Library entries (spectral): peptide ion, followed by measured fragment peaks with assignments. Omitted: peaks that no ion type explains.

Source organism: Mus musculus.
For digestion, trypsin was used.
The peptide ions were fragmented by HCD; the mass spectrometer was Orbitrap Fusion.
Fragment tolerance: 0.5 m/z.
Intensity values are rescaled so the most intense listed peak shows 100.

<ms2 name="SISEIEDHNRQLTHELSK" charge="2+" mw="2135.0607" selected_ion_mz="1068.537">
<x>129.12 173.02 201.09 347.11 417.21 476.28 530.27 613.24 614.38 714.43 739.82 860.71 895.70 952.17 995.79 1059.78 1225.70 1292.51 1362.91 1363.77 1394.70</x>
<rel>13.51 9.33 7.60 9.40 8.65 11.04 8.33 19.14 9.83 16.69 16.23 32.19 71.56 88.93 34.72 100.00 8.67 8.58 17.35 12.86 6.39</rel>
<label>"y1-H2O" "a2" "b2" "y3" "b4" "y4" "b5" "y5" "y5 isotope" "y6" "y12^2+" "y14^2+" "b15^2+" "b16^2+" "b17^2+" "precursor-H2O^2+" "y10" "b11-NH3" "y11" "y11 isotope" "a12"</label>
</ms2>
Estimated probability: 0.99

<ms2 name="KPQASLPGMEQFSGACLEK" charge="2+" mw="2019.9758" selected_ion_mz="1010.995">
<x>129.16 147.20 226.13 258.13 276.16 336.25 337.20 354.21 389.22 408.29 425.25 492.32 512.39 597.43 607.36 620.29 625.38 707.40 854.57 1396.69</x>
<rel>54.87 22.22 49.71 14.88 17.98 22.53 32.08 27.16 16.95 13.97 16.64 21.63 19.71 18.41 25.75 19.09 100.00 20.26 19.25 54.90</rel>
<label>"y1-H2O" "y1" "b2" "y2-H2O" "y2" "b3-H2O" "b3-NH3" "b3" "y3" "b4-NH3" "b4" "y4" "b5" "a6" "b6-H2O" "y6" "b6" "y7" "y8" "y13"</label>
</ms2>
Estimated probability: 0.99

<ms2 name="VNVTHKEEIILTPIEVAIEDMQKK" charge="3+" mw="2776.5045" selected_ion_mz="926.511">
<x>129.13 147.12 214.12 285.19 340.21 525.97 582.39 689.57 700.81 778.40 891.54 908.56 921.47 962.56 1050.50 1061.78 1062.64 1163.67 1190.55 1377.77 1378.75 1400.81 1401.86</x>
<rel>64.81 32.27 28.01 24.83 30.27 36.23 46.70 66.52 86.30 56.82 44.51 47.88 73.71 58.66 46.80 100.00 67.84 59.60 86.58 38.87 21.71 70.10 30.13</rel>
<label>"y1-H2O" "y1" "b2" "a3" "b6^2+" "b9^2+" "b10^2+" "b12^2+" "y12^2+" "y6" "y7" "b16^2+" "y16^2+" "y8" "b9 or y18^2+" "y9" "y9 isotope" "b10" "y10" "b12" "b12 isotope" "y12" "y12 isotope"</label>
</ms2>
Estimated probability: 0.99

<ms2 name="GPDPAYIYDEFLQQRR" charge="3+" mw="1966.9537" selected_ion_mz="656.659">
<x>127.12 136.08 155.10 175.15 270.12 424.52 489.02 567.23 628.09 684.55 700.46 766.12 801.69 850.17 907.63 1237.62 1238.66</x>
<rel>13.95 13.31 11.66 8.50 17.82 8.69 12.84 17.72 13.72 15.93 4.59 32.67 25.17 100.00 25.10 2.04 1.22</rel>
<label>"a2" "Y immonium" "b2" "y1" "b3" "y6^2+" "y7^2+" "y13^3+" "y9^2+" "y10^2+" "y5" "y11^2+" "y12^2+" "y13^2+" "y14^2+" "y9-NH3" "y9-NH3 isotope"</label>
</ms2>
Estimated probability: 0.99

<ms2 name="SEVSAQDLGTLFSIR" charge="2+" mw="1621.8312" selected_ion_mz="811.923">
<x>175.16 217.12 316.17 375.21 385.24 403.25 456.25 522.40 635.43 645.51 736.46 768.39 793.52 794.40 906.54 907.47 1021.65 1022.67 1131.62 1149.63 1150.62 1220.69 1221.65 1307.74 1308.76</x>
<rel>35.74 100.00 33.44 27.05 17.08 17.91 21.58 35.21 25.43 16.43 25.75 29.24 97.01 33.68 47.20 25.35 97.46 39.25 14.83 72.52 34.39 48.58 23.82 69.68 38.03</rel>
<label>"y1" "b2" "b3" "y3 or a4" "b4-H2O" "b4" "b5-H2O" "y4" "y5" "y12-H2O^2+" "y6" "y14^2+" "y7" "y7 isotope" "y8" "y8 isotope" "y9" "y9 isotope" "y10-H2O" "y10" "y10 isotope" "y11" "y11 isotope" "y12" "y12 isotope"</label>
</ms2>
Estimated probability: 0.99

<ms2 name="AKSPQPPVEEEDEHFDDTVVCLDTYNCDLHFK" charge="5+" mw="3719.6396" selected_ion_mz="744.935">
<x>129.14 136.09 200.16 294.22 305.30 353.76 384.21 431.23 494.26 512.34 513.29 544.40 570.90 628.38 762.48 763.51 876.43 877.51 976.06 1026.69 1039.43 1040.50 1140.54 1141.56 1255.57 1256.57</x>
<rel>82.61 75.13 36.06 38.15 40.07 41.83 15.71 38.49 24.43 100.00 29.95 32.38 26.86 34.56 86.25 45.60 92.78 55.43 26.21 37.17 72.76 37.14 40.38 32.40 66.39 37.67</rel>
<label>"y1-H2O" "Y immonium" "b2" "y2" "b6^2+" "b7^2+" "b4" "y3" "b5-H2O" "b5" "b5 isotope" "y4" "y9^2+" "y10^2+" "y6" "y6 isotope" "y7" "y7 isotope" "b17^2+" "b18^2+" "y8" "y8 isotope" "y9" "y9 isotope" "y10" "y10 isotope"</label>
</ms2>
Estimated probability: 0.99